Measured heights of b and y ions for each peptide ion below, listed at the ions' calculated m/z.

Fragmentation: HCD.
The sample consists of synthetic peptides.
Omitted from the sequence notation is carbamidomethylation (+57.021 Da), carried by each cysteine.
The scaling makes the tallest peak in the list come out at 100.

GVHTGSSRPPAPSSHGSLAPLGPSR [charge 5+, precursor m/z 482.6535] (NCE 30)
- (157.097,1%) "b2+"
- (175.119,8%) "y1+"
- (180.106,11%) "y3++"
- (208.616,6%) "y4++"
- (262.151,8%) "y2+"
- (294.156,3%) "b3+"
- (313.685,24%) "y6++"
- (349.203,4%) "y7++"
- (359.204,32%) "y3+"
- (382.200,4%) "b12+++"
- (395.204,2%) "b4+"
- (411.211,6%) "b13+++"
- (416.225,100%) "y4+"
- (504.915,5%) "b16+++"
- (529.309,34%) "y5+"
- (533.926,24%) "b17+++"
- (571.620,19%) "b18+++"
- (589.817,2%) "y12++"
- (595.299,16%) "b19+++"
- (626.362,56%) "y6+"
- (653.345,2%) "y20+++"
- (697.399,10%) "y7+"

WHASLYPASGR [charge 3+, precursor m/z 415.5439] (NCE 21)
- (175.119,1%) "y1+"
- (244.135,100%) "y5++"
- (319.172,17%) "y3+"
- (324.146,4%) "b2+"
- (325.666,2%) "y6++"
- (379.685,3%) "b6++"
- (390.210,25%) "y4+"
- (395.183,2%) "b3+"
- (428.211,1%) "b7++"
- (463.730,1%) "b8++"
- (482.215,3%) "b4+"
- (487.262,95%) "y5+"
- (595.299,39%) "b5+"
- (650.326,1%) "y6+"
- (758.362,27%) "b6+"

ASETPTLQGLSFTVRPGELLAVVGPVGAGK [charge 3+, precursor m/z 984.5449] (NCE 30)
- (147.113,11%) "y1+"
- (159.076,14%) "b2+"
- (204.134,13%) "y2+"
- (275.171,8%) "y3+"
- (288.119,11%) "b3+"
- (332.193,29%) "y4+"
- (389.167,29%) "b4+"
- (528.314,16%) "y6+"
- (585.336,40%) "y7+"
- (587.267,9%) "b6+"
- (684.404,23%) "y8+"
- (700.351,11%) "b7+"
- (760.451,9%) "y16++"
- (783.472,9%) "y9+"
- (860.509,13%) "y18++"
- (934.044,18%) "y19++"
- (977.560,37%) "y20++"
- (1034.102,16%) "y21++"
- (1062.612,81%) "y22++"
- (1126.642,60%) "y23++"
- (1183.184,15%) "y24++"
- (1233.708,17%) "y25++"
- (1282.234,100%) "y26++"
- (1332.758,9%) "y27++"
- (1363.794,9%) "y15+"

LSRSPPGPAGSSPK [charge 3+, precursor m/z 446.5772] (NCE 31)
- (147.113,16%) "y1+"
- (201.123,4%) "b2+"
- (244.166,43%) "y2+"
- (271.158,70%) "b5++"
- (319.685,10%) "b6++"
- (322.174,85%) "y7++"
- (331.198,4%) "y3+"
- (348.195,11%) "b7++"
- (357.224,6%) "b3+"
- (396.722,12%) "b8++"
- (444.257,15%) "b4+"
- (447.738,5%) "y10++"
- (475.251,48%) "y5+"
- (546.288,54%) "y6+"
- (612.820,24%) "y13++"
- (643.341,40%) "y7+"
- (695.383,100%) "b7+"
- (700.362,40%) "y8+"
- (797.415,14%) "y9+"

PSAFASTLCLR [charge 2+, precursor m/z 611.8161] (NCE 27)
- (175.119,5%) "y1+"
- (185.092,36%) "b2+"
- (256.129,43%) "b3+"
- (288.203,4%) "y2+"
- (375.202,31%) "y6++"
- (403.198,28%) "b4+"
- (448.234,14%) "y3+"
- (474.235,20%) "b5+"
- (484.255,3%) "y8++"
- (519.774,1%) "y9++"
- (561.318,12%) "y4+"
- (563.290,1%) "y10++"
- (662.365,25%) "y5+"
- (749.397,90%) "y6+"
- (775.398,1%) "b8+"
- (820.435,100%) "y7+"
- (935.429,1%) "b9+"
- (967.503,64%) "y8+"
- (1038.540,64%) "y9+"
- (1048.513,2%) "b10+"
- (1125.572,49%) "y10+"

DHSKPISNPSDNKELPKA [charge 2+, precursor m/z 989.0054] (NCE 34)
- (218.150,13%) "y2+"
- (253.093,100%) "b2+"
- (315.203,50%) "y3+"
- (340.125,36%) "b3+"
- (428.287,10%) "y4+"
- (468.220,17%) "b4+"
- (557.329,4%) "y5+"
- (565.273,2%) "b5+"
- (678.357,6%) "b6+"
- (685.424,3%) "y6+"
- (755.399,2%) "y14++"
- (765.389,3%) "b7+"
- (775.366,2%) "b14++"
- (799.467,9%) "y7+"
- (819.446,3%) "y15++"
- (831.908,2%) "b15++"
- (862.963,2%) "y16++"
- (879.432,8%) "b8+"
- (880.434,3%) "b16++"
- (914.494,1%) "y8+"
- (931.492,4%) "y17++"
- (1063.517,1%) "b10+"
- (1098.579,13%) "y10+"
- (1178.544,6%) "b11+"
- (1212.622,3%) "y11+"
- (1299.654,3%) "y12+"
- (1509.791,7%) "y14+"